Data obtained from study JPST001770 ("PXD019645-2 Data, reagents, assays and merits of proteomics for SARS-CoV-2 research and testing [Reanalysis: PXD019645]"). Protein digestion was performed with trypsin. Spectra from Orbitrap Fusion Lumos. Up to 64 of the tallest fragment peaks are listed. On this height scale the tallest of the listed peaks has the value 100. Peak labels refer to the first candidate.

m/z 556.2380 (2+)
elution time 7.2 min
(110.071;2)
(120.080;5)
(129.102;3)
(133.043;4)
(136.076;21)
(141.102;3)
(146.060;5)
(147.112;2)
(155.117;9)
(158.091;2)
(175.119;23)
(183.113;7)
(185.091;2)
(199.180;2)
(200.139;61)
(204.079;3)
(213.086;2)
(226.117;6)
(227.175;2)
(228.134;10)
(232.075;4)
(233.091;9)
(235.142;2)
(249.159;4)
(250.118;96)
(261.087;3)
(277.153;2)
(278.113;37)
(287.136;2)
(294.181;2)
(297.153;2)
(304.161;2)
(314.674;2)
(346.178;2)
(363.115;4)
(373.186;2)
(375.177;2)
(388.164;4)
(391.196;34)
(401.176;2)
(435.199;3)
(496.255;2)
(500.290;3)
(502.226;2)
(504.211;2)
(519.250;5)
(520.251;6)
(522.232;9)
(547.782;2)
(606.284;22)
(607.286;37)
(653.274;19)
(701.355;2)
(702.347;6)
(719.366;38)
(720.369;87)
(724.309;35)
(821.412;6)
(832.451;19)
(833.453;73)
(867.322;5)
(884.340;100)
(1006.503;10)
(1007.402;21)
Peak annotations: 175.119 -> y1, 304.161 -> y2, 435.199 -> y3, 522.232 -> y4, 653.274 -> y5, 724.309 -> y6, 884.340 -> y7, 228.134 -> b2, 388.164 -> b3, 158.091 -> y1-NH3, 287.136 -> y2-NH3, 200.139 -> a2, 363.115 -> int. C[+57.0215]AM, 133.043 -> Imm-C(cam)
Call: NIC[+57.0215]AMSMER (0.99)
Modifications: carbamidomethylation on C3; Theoretical neutral mass: 1110.4620 Da; Precursor mass error: -0.5 ppm; Intensity explained: 31%; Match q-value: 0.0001; Neutral mass: 1110.461 Da; Order not shown by the fragments: N1-I2